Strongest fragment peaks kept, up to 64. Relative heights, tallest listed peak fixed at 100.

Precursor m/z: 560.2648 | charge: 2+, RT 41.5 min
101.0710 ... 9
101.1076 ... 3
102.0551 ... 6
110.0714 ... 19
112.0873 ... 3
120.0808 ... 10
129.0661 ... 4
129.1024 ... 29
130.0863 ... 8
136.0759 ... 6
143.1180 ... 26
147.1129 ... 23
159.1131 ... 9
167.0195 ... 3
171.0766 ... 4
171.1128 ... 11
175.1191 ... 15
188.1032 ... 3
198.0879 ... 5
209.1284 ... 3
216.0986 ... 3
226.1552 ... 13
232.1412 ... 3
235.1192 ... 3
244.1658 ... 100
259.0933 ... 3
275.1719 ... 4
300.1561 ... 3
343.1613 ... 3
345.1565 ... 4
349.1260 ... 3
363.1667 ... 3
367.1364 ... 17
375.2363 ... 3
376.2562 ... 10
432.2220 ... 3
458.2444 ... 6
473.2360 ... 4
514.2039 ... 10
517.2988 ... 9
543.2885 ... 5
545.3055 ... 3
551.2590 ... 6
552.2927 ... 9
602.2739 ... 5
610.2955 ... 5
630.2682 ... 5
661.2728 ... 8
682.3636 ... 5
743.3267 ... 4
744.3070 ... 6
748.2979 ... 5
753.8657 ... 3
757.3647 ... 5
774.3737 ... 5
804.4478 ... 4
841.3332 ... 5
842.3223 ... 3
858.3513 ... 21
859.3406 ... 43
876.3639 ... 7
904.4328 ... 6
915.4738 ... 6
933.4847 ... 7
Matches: {"QSFFHNDPK": "secure"}
Elemental formula: C51H70N14O15
Precursor error: +0.5 ppm
Bond coverage: 6 of 8
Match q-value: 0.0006
Observed mass: 1118.515 Da
Matched peaks:
101.0710  a1+
101.1076  imm(K)
110.0714  imm(H)
120.0808  imm(F)
129.1024  y1-H2O+
130.0863  y1-NH3+
147.1129  y1+
188.1032  a2+
198.0879  b2-H2O+
216.0986  b2+
226.1552  y2-H2O+
244.1658  y2+
345.1565  b3-H2O+
363.1667  b3+
367.1364  int HND
473.2360  y4+
514.2039  int FHND
551.2590  precursor-H2O++
610.2955  y5+
630.2682  b5-NH3+
743.3267  b6-H2O+
744.3070  b6-NH3+
757.3647  y6+
858.3513  b7-H2O+
859.3406  b7-NH3+
876.3639  b7+
904.4328  y7+

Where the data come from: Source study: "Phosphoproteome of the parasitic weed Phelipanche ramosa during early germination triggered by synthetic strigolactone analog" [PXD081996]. Sample conditions: organism: Phelipanche ramosa; material: seeds. Enzymatic digestion was performed using trypsin. Spectra were acquired by HCD fragmentation; the instrument was Orbitrap Exploris 240.